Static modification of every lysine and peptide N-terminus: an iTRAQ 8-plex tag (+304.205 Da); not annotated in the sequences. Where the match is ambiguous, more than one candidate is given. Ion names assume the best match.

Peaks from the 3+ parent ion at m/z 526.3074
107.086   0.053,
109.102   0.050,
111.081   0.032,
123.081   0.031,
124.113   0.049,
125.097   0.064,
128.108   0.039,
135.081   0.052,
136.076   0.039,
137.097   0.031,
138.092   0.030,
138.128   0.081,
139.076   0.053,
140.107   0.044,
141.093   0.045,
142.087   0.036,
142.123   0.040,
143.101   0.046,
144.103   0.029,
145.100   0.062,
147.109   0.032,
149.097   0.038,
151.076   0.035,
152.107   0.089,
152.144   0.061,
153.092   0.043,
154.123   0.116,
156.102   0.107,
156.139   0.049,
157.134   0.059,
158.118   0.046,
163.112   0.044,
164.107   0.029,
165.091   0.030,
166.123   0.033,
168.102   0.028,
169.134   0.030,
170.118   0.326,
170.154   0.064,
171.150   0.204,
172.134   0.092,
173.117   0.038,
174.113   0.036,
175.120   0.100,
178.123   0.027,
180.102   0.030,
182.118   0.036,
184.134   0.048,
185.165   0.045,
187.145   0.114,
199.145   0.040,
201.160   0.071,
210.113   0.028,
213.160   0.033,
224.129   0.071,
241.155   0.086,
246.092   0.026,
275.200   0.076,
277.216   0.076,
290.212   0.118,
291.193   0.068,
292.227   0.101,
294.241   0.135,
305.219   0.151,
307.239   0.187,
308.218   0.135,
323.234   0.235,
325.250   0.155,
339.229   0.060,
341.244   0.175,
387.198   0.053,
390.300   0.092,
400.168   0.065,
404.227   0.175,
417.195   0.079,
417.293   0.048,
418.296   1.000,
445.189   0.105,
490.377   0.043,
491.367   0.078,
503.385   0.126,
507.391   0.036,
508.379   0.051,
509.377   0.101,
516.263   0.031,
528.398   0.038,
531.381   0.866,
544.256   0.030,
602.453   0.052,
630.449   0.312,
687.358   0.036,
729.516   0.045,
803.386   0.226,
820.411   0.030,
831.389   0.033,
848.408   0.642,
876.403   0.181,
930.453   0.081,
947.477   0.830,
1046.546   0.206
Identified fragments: none
Candidates, best first: not identified
Precursor neutral mass: 1575.900 Da

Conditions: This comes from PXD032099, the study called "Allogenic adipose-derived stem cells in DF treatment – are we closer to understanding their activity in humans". Species sampled: Homo sapiens. Conditions of this sample: material: wound scraping; clinical group: neuropathic diabetic foot ulcer. The digestion used trypsin. Instrument for these spectra: Q Exactive. The software merged each recognised isotope cluster into one peak at charge 1.